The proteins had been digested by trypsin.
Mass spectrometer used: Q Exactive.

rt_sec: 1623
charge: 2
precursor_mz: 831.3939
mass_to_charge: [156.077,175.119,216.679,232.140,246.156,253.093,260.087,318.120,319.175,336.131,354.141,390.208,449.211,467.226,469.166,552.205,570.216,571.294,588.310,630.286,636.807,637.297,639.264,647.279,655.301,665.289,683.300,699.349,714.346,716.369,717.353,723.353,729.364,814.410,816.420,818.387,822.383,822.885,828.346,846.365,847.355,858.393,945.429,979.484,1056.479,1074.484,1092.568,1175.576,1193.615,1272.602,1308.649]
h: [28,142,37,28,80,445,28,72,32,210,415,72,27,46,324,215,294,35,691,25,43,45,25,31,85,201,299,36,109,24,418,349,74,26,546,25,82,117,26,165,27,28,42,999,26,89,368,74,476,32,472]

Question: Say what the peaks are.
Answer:
y1 +R	175.119
y2 +G	232.140
y3 +S	319.175
y4 +A	390.208
y6 +PT	588.310
y7 +E	717.353
y8 +V	816.420
y9 +Y	979.484
y10 +L	1092.568
y11 +T	1193.615
y12 +D	1308.649
y13^2 +H	723.353
b3 +SEH	354.141
b4 +D	469.166
b5 +T	570.216
b6 +L	683.300
b7 +Y	846.365
b8 +V	945.429
b9 +E	1074.484
y13-18^2	714.346
b3-18	336.131
b5-18	552.205
b6-18	665.289
b7-18	828.346
a6	655.301
precursor-18^2	822.383
precursor-17^2	822.885
int HD	253.093
int HDTL	467.226

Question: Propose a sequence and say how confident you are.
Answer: SEHDTLYVEPTASGR (confidence 99%)

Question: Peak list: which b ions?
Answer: b3, b4, b5, b6, b7, b8 and b9.

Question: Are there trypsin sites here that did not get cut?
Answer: No site was missed.

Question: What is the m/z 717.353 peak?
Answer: It is y7 at m/z 717.353: the last 7 residues (EPTASGR), charge 1+.